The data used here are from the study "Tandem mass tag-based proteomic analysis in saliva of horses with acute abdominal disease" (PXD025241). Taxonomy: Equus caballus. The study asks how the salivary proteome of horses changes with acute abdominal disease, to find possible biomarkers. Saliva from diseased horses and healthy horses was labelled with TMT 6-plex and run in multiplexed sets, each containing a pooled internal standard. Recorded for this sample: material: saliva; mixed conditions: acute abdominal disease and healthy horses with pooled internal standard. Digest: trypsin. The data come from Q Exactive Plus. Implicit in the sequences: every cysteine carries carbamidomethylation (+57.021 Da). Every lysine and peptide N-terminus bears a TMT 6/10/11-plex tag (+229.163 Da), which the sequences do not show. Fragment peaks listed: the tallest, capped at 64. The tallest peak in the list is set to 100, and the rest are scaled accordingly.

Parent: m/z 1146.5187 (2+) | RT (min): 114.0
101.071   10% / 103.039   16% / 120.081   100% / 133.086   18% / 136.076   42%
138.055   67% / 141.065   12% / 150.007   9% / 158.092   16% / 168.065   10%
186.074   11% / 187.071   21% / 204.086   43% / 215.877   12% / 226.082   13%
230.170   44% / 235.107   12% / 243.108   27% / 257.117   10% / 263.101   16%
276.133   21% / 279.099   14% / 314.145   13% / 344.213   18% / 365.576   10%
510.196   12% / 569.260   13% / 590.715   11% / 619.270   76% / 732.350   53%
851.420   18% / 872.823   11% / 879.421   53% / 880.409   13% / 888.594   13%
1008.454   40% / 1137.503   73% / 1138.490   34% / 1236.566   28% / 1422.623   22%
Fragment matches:
* 344.213 = b1+
* 619.270 = b3+
* 732.350 = b4+
* 879.421 = b5+
* 1008.454 = b6+
* 1137.503 = b7+
* 1236.566 = b8+
* 1422.623 = b10+
* 1138.490 = y10-NH3+
* 851.420 = a5+
* 187.071 = GE internal
* 235.107 = DF-CO internal
* 243.108 = QN internal
* 263.101 = DF internal
* 276.133 = FQ internal
* 279.099 = YD internal
* 314.145 = QNA internal
* 101.071 = Q immonium
* 120.081 = F immonium
* 136.076 = Y immonium
* 230.170 = intact tag
Possible peptides: {"NCDLFEEVGEYDFQNAL": "99%"}
Mods: only the fixed ones
Elemental formula: C98[13C]4H147N22[15N]O35S
Calculated monoisotopic mass: 2291.0255 Da
Precursor mass error: -1.2 ppm
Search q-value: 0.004
Neutral mass: 2291.023 Da
Order not fixed by the main ion series: C2-D3, G9-E10, Y11-L17